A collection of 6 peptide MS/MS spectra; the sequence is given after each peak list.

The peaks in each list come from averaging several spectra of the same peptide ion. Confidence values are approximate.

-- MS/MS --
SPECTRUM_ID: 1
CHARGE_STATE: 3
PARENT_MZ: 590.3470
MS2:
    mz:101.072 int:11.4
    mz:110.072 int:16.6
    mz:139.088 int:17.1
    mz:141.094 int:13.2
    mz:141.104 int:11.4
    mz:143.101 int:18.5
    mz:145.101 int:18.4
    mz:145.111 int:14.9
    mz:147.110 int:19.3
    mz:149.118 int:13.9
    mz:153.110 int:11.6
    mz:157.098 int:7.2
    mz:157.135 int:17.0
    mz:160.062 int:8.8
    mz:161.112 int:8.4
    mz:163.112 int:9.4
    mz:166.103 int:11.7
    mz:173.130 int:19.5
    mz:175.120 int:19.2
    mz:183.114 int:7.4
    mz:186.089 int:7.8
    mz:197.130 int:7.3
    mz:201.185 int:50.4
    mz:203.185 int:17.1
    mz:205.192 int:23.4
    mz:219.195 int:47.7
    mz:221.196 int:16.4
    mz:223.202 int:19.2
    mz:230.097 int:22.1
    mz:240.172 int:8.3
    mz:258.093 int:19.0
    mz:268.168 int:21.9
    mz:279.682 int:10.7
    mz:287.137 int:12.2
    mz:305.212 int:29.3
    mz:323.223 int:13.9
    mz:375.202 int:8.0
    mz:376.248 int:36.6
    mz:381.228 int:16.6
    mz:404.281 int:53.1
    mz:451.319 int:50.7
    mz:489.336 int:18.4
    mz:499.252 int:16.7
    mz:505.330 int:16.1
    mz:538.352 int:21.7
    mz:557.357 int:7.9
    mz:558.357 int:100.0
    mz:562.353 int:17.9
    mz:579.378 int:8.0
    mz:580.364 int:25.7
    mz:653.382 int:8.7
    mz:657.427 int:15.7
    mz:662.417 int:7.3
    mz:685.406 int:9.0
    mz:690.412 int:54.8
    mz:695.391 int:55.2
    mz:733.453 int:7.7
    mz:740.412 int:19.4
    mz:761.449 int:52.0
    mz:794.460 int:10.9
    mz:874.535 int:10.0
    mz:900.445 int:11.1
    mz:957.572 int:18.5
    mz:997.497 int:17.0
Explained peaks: 101.072 (Q immonium) | 287.137 (internal TGQ) | 305.212 (cleaved tag) | 404.281 (b1) | 451.319 (y1) | 505.330 (b2) | 562.353 (b3) | 580.364 (y2) | 662.417 (a4) | 690.412 (b4) | 695.391 (y3) | 733.453 (a5) | 761.449 (b5) | 794.460 (y4) | 874.535 (b6) | 957.572 (b7-H2O)
Leading candidate: [+304.2054]-VTGQALTVN[+0.9840]EK[+304.2054] (secure)
Monoisotopic mass: 1768.0192 Da | Source protein: Succinate dehydrogenase flavoprotein subunit (sdhA, P0AC41) | Protein's organism: Escherichia coli | Order not fixed by the main ion series: none

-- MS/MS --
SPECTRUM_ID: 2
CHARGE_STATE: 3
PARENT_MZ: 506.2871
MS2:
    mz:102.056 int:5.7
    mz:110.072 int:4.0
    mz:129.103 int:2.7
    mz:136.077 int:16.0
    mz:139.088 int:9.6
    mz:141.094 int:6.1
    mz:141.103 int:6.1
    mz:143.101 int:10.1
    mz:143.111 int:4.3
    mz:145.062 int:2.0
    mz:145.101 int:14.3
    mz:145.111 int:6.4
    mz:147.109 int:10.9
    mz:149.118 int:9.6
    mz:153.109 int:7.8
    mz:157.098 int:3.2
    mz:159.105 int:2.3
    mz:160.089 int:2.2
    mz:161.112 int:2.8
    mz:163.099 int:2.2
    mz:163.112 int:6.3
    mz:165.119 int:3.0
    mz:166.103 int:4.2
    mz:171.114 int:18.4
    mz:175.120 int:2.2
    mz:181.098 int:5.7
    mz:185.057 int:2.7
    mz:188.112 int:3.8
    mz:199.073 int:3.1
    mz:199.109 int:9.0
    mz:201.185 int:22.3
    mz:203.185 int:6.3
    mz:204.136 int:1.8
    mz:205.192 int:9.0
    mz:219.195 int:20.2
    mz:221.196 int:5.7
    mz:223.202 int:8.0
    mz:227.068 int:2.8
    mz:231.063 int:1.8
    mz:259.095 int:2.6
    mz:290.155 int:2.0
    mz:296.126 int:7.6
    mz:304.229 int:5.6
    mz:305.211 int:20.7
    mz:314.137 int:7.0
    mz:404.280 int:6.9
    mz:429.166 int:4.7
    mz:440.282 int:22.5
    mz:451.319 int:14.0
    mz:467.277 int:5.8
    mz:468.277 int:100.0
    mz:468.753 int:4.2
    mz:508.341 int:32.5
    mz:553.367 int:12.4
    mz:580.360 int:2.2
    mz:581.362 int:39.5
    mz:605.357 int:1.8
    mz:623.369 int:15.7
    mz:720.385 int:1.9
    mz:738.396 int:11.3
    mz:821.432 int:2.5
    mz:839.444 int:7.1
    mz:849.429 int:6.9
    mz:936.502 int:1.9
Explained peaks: 136.077 (Y immonium) | 171.114 (internal PT-CO) | 181.098 (internal PT-H2O) | 199.109 (internal PT) | 231.063 (internal DN[+0.9840]) | 296.126 (internal PTD-H2O) | 305.211 (cleaved tag) | 314.137 (internal PTD) | 429.166 (internal PTDN[+0.9840]) | 440.282 (a1) | 451.319 (y1) | 468.277 (b1) | 468.753 (y6 2+) | 508.341 (y2) | 553.367 (a2) | 581.362 (b2) | 605.357 (y3-H2O) | 623.369 (y3) | 720.385 (y4-H2O) | 738.396 (y4) | 821.432 (y5-H2O) | 839.444 (y5) | 936.502 (y6)
Leading candidate: [+304.2054]-YLPTDN[+0.9840]GK[+304.2054] (secure)
Monoisotopic mass: 1515.8394 Da | Source protein: Protein/nucleic acid deglycase 1 (hchA, P31658) | Protein's organism: Escherichia coli | Order not fixed by the main ion series: none

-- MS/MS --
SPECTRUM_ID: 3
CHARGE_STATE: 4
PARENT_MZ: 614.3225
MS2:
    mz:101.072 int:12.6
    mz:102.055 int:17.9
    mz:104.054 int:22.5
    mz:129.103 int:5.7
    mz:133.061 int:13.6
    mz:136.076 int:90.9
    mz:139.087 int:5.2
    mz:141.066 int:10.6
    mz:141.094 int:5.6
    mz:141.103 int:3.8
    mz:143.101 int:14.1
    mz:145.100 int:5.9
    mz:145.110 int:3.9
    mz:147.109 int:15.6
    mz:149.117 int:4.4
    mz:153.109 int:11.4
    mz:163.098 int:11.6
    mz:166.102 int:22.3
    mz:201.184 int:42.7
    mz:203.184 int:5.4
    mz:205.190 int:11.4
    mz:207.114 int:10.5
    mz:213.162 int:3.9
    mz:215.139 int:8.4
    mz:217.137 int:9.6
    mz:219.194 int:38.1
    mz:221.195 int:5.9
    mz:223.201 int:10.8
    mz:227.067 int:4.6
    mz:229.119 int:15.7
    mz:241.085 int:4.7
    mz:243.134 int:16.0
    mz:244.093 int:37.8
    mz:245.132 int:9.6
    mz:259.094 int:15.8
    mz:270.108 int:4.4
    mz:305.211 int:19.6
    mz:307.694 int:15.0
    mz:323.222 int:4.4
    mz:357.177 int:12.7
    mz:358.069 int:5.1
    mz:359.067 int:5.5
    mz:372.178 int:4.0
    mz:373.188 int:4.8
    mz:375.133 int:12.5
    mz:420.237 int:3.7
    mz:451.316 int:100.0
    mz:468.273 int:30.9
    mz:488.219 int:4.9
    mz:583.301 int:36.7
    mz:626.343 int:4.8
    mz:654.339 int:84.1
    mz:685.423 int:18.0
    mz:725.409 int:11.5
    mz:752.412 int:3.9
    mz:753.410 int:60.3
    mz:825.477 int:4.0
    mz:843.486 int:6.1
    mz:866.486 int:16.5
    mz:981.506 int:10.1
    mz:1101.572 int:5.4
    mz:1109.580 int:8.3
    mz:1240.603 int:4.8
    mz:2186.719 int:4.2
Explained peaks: 101.072 (Q immonium) | 102.055 (E immonium) | 104.054 (M immonium) | 136.076 (Y immonium) | 213.162 (internal VI) | 215.139 (internal LE-CO) | 217.137 (internal ML-CO) | 229.119 (internal ID) | 241.085 (internal EE-H2O) | 243.134 (internal LE) | 244.093 (internal DQ) | 245.132 (internal ML) | 259.094 (internal EE) | 305.211 (cleaved tag) | 307.694 (y2 2+) | 357.177 (internal IDQ) | 372.178 (internal LEE) | 373.188 (internal QML) | 375.133 (internal DQM) | 451.316 (y1) | 468.273 (b1) | 488.219 (internal IDQM) | 583.301 (b2) | 626.343 (a3) | 654.339 (b3) | 685.423 (y3) | 725.409 (a4) | 753.410 (b4) | 825.477 (y5-H2O) | 843.486 (y5) | 866.486 (b5) | 981.506 (b6) | 1101.572 (y7) | 1109.580 (b7) | 1240.603 (b8)
Leading candidate: [+304.2054]-YN[+0.9840]AVIDQMLEEGTAYK[+304.2054] (secure)
Monoisotopic mass: 2453.2610 Da | Source protein: Glutamate--tRNA ligase (gltX, P04805) | Protein's organism: Escherichia coli | Order not fixed by the main ion series: G12-T13

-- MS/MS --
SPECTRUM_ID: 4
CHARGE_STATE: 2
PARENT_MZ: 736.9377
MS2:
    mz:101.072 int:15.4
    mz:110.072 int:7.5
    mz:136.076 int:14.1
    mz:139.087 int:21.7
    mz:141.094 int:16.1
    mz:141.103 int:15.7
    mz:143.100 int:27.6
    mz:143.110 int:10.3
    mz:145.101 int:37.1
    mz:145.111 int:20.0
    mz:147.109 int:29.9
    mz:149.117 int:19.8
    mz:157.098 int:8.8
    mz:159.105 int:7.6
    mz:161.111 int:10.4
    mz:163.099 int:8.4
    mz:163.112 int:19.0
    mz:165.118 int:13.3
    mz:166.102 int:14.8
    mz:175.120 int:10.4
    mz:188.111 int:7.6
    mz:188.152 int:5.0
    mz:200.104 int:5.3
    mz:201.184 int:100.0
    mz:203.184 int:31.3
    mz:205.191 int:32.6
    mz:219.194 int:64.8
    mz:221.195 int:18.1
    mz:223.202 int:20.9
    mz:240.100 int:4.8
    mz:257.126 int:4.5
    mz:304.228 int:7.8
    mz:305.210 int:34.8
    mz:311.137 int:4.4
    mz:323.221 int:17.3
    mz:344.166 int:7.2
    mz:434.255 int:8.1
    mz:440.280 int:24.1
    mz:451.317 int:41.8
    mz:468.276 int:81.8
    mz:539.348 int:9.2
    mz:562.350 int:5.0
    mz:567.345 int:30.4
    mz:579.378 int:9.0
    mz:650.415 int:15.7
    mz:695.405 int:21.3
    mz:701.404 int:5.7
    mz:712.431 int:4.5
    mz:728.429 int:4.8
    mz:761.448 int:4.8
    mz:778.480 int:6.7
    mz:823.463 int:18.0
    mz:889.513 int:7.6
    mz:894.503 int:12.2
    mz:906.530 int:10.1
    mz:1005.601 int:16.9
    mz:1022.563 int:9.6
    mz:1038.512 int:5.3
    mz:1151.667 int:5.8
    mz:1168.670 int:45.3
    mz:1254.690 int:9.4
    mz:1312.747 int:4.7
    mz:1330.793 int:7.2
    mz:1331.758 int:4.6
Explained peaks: 101.072 (Q immonium) | 136.076 (Y immonium) | 305.210 (cleaved tag) | 440.280 (a1) | 451.317 (y1) | 468.276 (b1) | 539.348 (a2) | 562.350 (y2-NH3) | 567.345 (b2) | 579.378 (y2) | 650.415 (y3) | 695.405 (b3) | 728.429 (parent-NH3 2+) | 761.448 (y4-NH3) | 778.480 (y4) | 823.463 (b4) | 889.513 (y5-NH3) | 894.503 (b5) | 906.530 (y5) | 1005.601 (y6) | 1022.563 (b6)
Leading candidate: [+304.2054]-YVQQAQK[+304.2054] (secure)
Monoisotopic mass: 1471.8608 Da | Source protein: Ribosomal RNA large subunit methyltransferase E (rlmE, P0C0R7) | Protein's organism: Escherichia coli | Order not fixed by the main ion series: none

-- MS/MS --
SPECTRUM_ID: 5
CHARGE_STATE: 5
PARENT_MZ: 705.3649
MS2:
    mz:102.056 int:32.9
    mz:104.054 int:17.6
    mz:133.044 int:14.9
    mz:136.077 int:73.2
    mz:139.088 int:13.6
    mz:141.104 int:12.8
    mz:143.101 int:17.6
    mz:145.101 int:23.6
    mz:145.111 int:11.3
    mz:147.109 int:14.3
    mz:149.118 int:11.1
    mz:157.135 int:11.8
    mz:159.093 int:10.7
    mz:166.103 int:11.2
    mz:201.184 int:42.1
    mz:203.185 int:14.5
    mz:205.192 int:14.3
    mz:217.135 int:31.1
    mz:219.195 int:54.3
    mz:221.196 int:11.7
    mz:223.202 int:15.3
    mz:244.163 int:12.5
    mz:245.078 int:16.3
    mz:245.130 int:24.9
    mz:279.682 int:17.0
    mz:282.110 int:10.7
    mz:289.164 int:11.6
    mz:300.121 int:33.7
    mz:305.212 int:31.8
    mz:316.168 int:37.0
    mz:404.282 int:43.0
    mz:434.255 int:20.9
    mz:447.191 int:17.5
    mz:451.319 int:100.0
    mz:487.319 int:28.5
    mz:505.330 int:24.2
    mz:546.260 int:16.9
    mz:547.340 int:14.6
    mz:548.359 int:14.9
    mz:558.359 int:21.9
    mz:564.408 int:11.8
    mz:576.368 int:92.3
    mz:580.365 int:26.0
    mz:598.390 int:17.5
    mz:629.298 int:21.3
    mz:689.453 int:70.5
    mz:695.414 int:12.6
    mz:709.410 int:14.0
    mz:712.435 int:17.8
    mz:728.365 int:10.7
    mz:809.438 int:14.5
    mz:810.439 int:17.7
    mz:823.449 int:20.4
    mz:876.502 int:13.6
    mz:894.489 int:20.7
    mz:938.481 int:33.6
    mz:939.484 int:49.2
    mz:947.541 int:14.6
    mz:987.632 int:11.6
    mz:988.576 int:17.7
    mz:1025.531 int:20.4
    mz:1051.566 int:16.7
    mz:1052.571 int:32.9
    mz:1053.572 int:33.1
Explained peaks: 102.056 (E immonium) | 104.054 (M immonium) | 133.044 (C(cam) immonium) | 282.110 (internal PSD-H2O) | 300.121 (internal PSD) | 305.212 (cleaved tag) | 316.168 (internal PFA) | 404.282 (b1) | 447.191 (internal PSDF) | 451.319 (y1) | 487.319 (b2-H2O) | 505.330 (b2) | 546.260 (internal PSDFV) | 558.359 (b3-H2O) | 576.368 (b3) | 580.365 (y2) | 689.453 (b4) | 709.410 (y3) | 823.449 (y4) | 894.489 (y5) | 988.576 (b7) | 1025.531 (y6)
Leading candidate: [+304.2054]-VTAIPSDFVTVASTESC[+57.0215]PFAIMANEEK[+304.2054] (probable)
Monoisotopic mass: 3521.7883 Da | Order not fixed by the main ion series: P5-D7, F8-I21

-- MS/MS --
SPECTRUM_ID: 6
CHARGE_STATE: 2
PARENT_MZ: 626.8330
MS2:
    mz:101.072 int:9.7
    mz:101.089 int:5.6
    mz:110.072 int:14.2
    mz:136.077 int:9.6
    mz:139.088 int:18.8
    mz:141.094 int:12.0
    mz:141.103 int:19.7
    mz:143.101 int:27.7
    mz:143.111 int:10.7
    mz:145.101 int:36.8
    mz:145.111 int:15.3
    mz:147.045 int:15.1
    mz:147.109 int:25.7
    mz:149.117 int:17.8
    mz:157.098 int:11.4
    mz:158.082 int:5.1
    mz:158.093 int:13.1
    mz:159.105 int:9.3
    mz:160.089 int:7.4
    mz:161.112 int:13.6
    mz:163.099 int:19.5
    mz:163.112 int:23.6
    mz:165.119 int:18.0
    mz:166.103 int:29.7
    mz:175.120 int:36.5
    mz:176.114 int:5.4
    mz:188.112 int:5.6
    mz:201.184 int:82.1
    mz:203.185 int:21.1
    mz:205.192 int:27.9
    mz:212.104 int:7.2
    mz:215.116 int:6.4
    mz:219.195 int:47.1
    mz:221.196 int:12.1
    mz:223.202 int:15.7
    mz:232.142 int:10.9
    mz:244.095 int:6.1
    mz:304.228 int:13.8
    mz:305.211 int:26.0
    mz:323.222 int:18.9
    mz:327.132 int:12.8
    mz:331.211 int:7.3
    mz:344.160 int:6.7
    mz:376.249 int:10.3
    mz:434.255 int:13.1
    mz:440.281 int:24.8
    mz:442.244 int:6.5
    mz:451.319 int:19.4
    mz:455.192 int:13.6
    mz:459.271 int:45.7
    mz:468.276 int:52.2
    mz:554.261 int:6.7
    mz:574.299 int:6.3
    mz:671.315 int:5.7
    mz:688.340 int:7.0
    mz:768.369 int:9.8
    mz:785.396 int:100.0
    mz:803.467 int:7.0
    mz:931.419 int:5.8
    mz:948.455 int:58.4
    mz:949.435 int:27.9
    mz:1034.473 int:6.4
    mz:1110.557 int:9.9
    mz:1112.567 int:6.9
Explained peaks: 101.072 (Q immonium) | 136.077 (Y immonium) | 158.093 (y1-NH3) | 175.120 (y1) | 215.116 (y2-NH3) | 232.142 (y2) | 305.211 (cleaved tag) | 327.132 (internal PND) | 331.211 (y3) | 440.281 (a1) | 442.244 (y4-NH3) | 455.192 (internal PNDQ) | 459.271 (y4) | 468.276 (b1) | 554.261 (internal PNDQV) | 574.299 (y5) | 671.315 (y6-NH3) | 688.340 (y6) | 768.369 (y7-NH3) | 785.396 (y7)
Leading candidate: [+304.2054]-YPNDQVGR (secure)
Monoisotopic mass: 1251.6515 Da | Source protein: Hydrogenase-1 large chain (hyaB, P0ACD8) | Protein's organism: Escherichia coli | Order not fixed by the main ion series: none

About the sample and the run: The analysed material came from Escherichia coli. The fragmentation method was HCD.